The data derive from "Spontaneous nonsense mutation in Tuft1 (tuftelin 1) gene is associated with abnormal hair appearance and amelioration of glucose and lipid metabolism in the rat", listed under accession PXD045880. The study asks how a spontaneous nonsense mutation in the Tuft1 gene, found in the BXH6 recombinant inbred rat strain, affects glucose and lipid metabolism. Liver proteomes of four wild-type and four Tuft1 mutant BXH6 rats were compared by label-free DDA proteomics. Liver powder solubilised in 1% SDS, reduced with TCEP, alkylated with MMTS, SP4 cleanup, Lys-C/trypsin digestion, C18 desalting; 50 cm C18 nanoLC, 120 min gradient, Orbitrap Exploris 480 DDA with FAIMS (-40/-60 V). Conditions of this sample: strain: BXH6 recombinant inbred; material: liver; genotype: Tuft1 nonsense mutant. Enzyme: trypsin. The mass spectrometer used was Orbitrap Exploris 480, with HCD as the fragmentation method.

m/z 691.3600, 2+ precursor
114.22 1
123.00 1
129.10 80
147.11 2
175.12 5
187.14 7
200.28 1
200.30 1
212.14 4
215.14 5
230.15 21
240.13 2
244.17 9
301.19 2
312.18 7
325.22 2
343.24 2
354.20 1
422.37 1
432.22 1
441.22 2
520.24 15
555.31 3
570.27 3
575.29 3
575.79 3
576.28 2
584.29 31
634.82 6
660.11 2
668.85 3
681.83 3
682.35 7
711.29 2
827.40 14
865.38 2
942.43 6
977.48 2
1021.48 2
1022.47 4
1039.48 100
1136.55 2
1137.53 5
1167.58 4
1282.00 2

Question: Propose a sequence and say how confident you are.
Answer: ITKPDGTVEEHR
How sure: very strong, 99%
Could also be: -

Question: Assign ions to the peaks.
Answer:
y9: 1039.48
y10++: 584.29
int. TK: 230.15
y9++: 520.24
y7: 827.40
parent-H2O++: 682.35
y2: 312.18
a2: 187.14
y11++: 634.82
y8: 942.43
b2: 215.14
y1: 175.12
y10: 1167.58
y9-NH3: 1022.47
int. TK-H2O: 212.14
b5: 555.31
y10-NH3++: 575.79
y4: 570.27
y10-H2O++: 575.29
b3-H2O: 325.22
y9-H2O: 1021.48
y3: 441.22
b3: 343.24

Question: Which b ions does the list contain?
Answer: b2, b3 and b5.

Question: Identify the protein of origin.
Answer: HCLS1-associated protein X-1 (Hax1, Q7TSE9), residues 215 to 226.

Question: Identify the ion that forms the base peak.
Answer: m/z 1039.48: y9, the last 9 residues (PDGTVEEHR), charge 1+.